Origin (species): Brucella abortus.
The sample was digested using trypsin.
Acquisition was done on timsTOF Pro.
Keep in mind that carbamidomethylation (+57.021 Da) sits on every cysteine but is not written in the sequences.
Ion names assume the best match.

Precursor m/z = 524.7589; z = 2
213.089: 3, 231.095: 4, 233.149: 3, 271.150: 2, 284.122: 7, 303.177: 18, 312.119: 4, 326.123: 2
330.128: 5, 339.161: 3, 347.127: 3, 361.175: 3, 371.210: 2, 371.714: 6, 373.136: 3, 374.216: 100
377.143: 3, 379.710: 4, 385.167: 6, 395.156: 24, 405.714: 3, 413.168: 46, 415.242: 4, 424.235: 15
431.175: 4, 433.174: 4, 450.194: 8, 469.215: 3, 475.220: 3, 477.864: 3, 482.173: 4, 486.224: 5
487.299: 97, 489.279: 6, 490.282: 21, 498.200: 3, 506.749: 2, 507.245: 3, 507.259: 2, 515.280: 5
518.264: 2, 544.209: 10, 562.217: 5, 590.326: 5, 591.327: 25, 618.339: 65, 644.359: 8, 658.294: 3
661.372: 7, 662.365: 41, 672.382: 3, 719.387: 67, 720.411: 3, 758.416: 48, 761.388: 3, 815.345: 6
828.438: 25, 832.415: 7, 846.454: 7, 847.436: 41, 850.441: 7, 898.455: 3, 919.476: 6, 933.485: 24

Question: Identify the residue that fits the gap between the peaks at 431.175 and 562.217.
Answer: Taking the difference yields 131.042, in agreement with methionine (M), residue mass 131.040.

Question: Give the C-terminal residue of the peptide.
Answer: Arginine [R].

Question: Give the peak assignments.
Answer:
| m/z | ion |
|---|---|
| 303.177 | y3 |
| 312.119 | b3-H2O |
| 330.128 | b3 |
| 374.216 | y4 |
| 413.168 | b4-H2O |
| 431.175 | b4 |
| 433.174 | int(AETM) |
| 475.220 | int(ETMI) |
| 487.299 | y5 |
| 544.209 | b5-H2O |
| 562.217 | b5 |
| 618.339 | y6 |
| 719.387 | y7 |
| 919.476 | y9 |

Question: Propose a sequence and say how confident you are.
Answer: {"EAETMIAAGR": 0.99}

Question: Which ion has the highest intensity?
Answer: The ion y4 accounts for m/z 374.216: the last 4 residues (AAGR), charge 1+.